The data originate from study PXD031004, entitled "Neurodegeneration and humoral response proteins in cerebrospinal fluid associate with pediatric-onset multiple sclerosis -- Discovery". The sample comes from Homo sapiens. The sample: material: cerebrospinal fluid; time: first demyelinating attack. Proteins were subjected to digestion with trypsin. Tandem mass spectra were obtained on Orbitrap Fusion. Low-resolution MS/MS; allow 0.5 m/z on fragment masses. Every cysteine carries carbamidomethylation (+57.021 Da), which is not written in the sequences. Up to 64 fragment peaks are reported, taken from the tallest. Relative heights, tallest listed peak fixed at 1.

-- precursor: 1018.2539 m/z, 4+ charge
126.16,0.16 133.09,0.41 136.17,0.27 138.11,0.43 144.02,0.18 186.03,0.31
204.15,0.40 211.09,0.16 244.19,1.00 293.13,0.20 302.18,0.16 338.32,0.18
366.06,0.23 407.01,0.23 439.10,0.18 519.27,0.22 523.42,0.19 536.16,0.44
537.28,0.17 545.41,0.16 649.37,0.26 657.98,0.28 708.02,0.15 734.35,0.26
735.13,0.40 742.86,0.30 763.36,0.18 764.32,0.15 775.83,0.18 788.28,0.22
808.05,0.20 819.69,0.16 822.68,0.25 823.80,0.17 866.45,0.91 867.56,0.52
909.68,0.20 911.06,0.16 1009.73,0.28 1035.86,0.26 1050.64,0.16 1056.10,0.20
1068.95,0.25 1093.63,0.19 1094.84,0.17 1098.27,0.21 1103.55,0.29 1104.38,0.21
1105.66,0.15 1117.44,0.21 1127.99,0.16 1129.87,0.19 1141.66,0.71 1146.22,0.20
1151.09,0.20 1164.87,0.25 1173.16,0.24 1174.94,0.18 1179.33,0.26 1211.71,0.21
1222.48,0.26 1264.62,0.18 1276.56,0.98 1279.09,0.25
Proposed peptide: DQYELLCLDNTRKPVDEYKDCHLAQVPSHTVVAR, 99%
Molecular formula: C175H277N51O57S2; Error: +1.9 ppm; Protein: Serotransferrin (TF, P02787); Order taken from the database: D1-Q2, L6-N10, T11-K13, P14-Y18, K19-D20, H22-L23, Q25-V26, P27-H29, T30-R34
Fragment annotation:
126.16,0.16 [?] 133.09,0.41 [?] 136.17,0.27 [imm. Y] 138.11,0.43 [?] 144.02,0.18 [?] 186.03,0.31 [?]
204.15,0.40 [b3++] 211.09,0.16 [?] 244.19,1.00 [b2+] 293.13,0.20 [?] 302.18,0.16 [?] 338.32,0.18 [?]
366.06,0.23 [?] 407.01,0.23 [?] 439.10,0.18 [?] 519.27,0.22 [b4-NH3+] 523.42,0.19 [?] 536.16,0.44 [b4+]
537.28,0.17 [b4+ 13C] 545.41,0.16 [y5+] 649.37,0.26 [b5+] 657.98,0.28 [?] 708.02,0.15 [y13++] 734.35,0.26 [?]
735.13,0.40 [?] 742.86,0.30 [?] 763.36,0.18 [?] 764.32,0.15 [?] 775.83,0.18 [?] 788.28,0.22 [y14++]
808.05,0.20 [y21+++] 819.69,0.16 [?] 822.68,0.25 [?] 823.80,0.17 [?] 866.45,0.91 [y8+] 867.56,0.52 [y8+ 13C]
909.68,0.20 [y16++] 911.06,0.16 [?] 1009.73,0.28 [?] 1035.86,0.26 [?] 1050.64,0.16 [?] 1056.10,0.20 [?]
1068.95,0.25 [?] 1093.63,0.19 [y10+] 1094.84,0.17 [?] 1098.27,0.21 [?] 1103.55,0.29 [?] 1104.38,0.21 [?]
1105.66,0.15 [?] 1117.44,0.21 [?] 1127.99,0.16 [?] 1129.87,0.19 [?] 1141.66,0.71 [y29+++] 1146.22,0.20 [?]
1151.09,0.20 [?] 1164.87,0.25 [y11+] 1173.16,0.24 [?] 1174.94,0.18 [?] 1179.33,0.26 [y30+++] 1211.71,0.21 [?]
1222.48,0.26 [?] 1264.62,0.18 [b10+] 1276.56,0.98 [y32+++] 1279.09,0.25 [?]